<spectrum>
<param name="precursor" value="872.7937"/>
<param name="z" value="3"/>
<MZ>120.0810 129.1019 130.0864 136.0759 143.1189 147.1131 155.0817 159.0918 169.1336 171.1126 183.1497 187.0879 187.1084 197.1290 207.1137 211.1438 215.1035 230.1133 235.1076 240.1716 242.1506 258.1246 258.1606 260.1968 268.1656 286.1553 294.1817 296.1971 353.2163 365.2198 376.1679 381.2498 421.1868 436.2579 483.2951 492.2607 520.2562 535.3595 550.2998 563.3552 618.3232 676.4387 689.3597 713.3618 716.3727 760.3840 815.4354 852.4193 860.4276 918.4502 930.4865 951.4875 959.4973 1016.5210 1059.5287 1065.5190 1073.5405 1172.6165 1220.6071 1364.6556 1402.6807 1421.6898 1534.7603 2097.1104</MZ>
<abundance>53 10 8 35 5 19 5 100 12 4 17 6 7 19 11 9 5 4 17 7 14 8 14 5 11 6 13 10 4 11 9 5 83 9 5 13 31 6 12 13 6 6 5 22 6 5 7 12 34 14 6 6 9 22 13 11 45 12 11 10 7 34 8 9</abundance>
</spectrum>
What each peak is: 147.11 = y1 | 294.18 = y2 | 365.22 = y3 | 436.26 = y4 | 550.30 = y5 | 713.36 = y6 | 860.43 = y7 | 959.50 = y8 | 1016.52 = y9 | 1073.54 = y10 | 1220.61 = y11 | 1364.66 = y13 | 1421.69 = y14 | 1534.76 = y15 | 2097.11 = y21 | 235.11 = b2 | 421.19 = b3 | 520.26 = b4 | 716.37 = b6 | 815.44 = b7 | 129.10 = y1-18 | 130.09 = y1-17 | 207.11 = a2 | 492.26 = a4 | 143.12 = int(LG-28) | 155.08 = int(GP) | 169.13 = int(VP-28) | 171.11 = int(LG) | 183.15 = int(PI-28) | 197.13 = int(VP) | 211.14 = int(PI) | 258.12 = int(AW) | 258.16 = int(WV-28) | 268.17 = int(GPI) | 286.16 = int(WV) | 296.20 = int(VPV) | 353.22 = int(PVVG) | 381.25 = int(GPIL) | 563.36 = int(PVVGPI) | 120.08 = imm(F) | 136.08 = imm(Y) | 159.09 = imm(W)
Possible peptides:
  YAWVPVVGPILGGSFGGVFYNAAFK (near certain)
Intensity explained: 82% | Species: Bacillus subtilis | Observed mass: 2615.359 Da

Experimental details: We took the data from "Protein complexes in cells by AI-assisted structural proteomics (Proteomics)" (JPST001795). The biological material was derived from Bacillus subtilis subsp. subtilis str. 168. Recorded for this sample: strain: 168. Enzyme: trypsin. The mass spectrometer used for acquisition was Q Exactive.